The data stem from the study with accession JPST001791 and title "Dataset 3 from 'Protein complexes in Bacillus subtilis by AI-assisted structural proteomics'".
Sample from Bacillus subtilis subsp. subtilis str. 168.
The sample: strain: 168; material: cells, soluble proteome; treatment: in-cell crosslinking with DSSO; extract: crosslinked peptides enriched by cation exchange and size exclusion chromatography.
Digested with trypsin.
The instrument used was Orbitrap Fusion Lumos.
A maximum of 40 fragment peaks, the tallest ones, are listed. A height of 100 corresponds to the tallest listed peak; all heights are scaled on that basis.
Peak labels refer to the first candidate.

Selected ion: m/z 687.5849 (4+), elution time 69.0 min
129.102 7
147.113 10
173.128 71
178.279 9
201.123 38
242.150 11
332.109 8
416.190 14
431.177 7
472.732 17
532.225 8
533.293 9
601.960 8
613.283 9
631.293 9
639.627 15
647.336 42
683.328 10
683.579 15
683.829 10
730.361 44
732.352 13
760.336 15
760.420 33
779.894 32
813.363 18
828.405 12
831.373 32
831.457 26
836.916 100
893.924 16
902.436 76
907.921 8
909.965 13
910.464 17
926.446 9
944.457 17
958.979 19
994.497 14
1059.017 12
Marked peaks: 836.92 y15++ | 902.44 y16++ | 173.13 a2 | 730.36 y13++ | 647.34 y6 | 201.12 b2 | 760.42 y7 | 831.37 b8 | 831.46 y8 | 958.98 y17++ | 813.36 b8-H2O | 944.46 b9 | 893.92 y16-NH3++ | 760.34 b7 | 683.58 precursor-NH3++++ isotope | 994.50 y18++ | 1059.02 y19++ | 683.83 precursor-NH3++++ 2nd isotope | 147.11 y1 | 683.33 precursor-NH3++++ | 533.29 y5 | 926.45 b9-H2O | 613.28 b6-H2O | 631.29 b6 | 532.23 b5 | 601.96 y16+++ | 332.11 internal ESD | 129.10 y1-H2O | 431.18 internal VESD
Shortlist:
  TVESDVEALMNVNRDNEALNSEAVK | 99%
Precursor error: +0.9 ppm; Share of listed intensity explained: 81%; Backbone bonds with an ion: 13 of 24; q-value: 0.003; Species: Bacillus subtilis